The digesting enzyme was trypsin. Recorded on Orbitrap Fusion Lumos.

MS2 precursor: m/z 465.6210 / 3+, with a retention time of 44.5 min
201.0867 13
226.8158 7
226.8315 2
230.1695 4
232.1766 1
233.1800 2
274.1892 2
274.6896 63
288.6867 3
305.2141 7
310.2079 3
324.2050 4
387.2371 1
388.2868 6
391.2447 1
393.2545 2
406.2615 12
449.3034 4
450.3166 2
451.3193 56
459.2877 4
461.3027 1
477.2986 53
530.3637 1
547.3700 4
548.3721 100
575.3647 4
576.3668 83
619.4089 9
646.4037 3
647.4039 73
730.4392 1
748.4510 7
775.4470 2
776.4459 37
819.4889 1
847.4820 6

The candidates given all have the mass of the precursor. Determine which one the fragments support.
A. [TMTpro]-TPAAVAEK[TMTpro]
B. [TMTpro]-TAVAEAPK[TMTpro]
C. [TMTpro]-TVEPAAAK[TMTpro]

[TMTpro]-TAVAEAPK[TMTpro], labeled B.

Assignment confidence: almost certain
Fragment ions:
451.3193 → y1
548.3721 → y2
274.6896 → y2(2+)
619.4089 → y3
310.2079 → y3(2+)
748.4510 → y4
819.4889 → y5
406.2615 → b1
477.2986 → b2
576.3668 → b3
647.4039 → b4
776.4459 → b5
847.4820 → b6
530.3637 → y2-18
730.4392 → y4-18
459.2877 → b2-18
449.3034 → a2
201.0867 → internal AE
305.2141 → tag ion